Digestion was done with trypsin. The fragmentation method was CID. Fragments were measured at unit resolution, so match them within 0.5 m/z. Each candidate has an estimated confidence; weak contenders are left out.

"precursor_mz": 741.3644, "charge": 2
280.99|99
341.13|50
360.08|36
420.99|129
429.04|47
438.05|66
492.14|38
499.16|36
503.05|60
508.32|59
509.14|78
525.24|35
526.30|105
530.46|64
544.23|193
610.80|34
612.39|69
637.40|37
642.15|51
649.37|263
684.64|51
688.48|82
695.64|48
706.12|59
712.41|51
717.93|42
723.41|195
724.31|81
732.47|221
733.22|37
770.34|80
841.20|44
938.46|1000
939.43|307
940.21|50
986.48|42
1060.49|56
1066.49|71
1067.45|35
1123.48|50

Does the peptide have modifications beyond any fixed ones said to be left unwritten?
Negative.

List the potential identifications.
IASSGQPASASTGGYK (confidence 99%)

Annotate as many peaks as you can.
525.24 -> y5, 612.39 -> y6 +S, 770.34 -> y8 +SA, 420.99 -> y9++ +A, 938.46 -> y10 +P, 1066.49 -> y11 +Q, 1123.48 -> y12 +G, 649.37 -> y14++ +SS, 544.23 -> b6, 712.41 -> b8 +PA, 508.32 -> y5-NH3, 341.13 -> b4-H2O, 526.30 -> b6-H2O, 732.47 -> precursor-H2O++, 939.43 -> y10 M+1, 1067.45 -> y11 M+1

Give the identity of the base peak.
Peak at m/z 938.46, assigned y10: the last 10 residues (PASASTGGYK), charge 1+.

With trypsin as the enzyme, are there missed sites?
No missed cleavages.

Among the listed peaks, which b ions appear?
b6 and b8.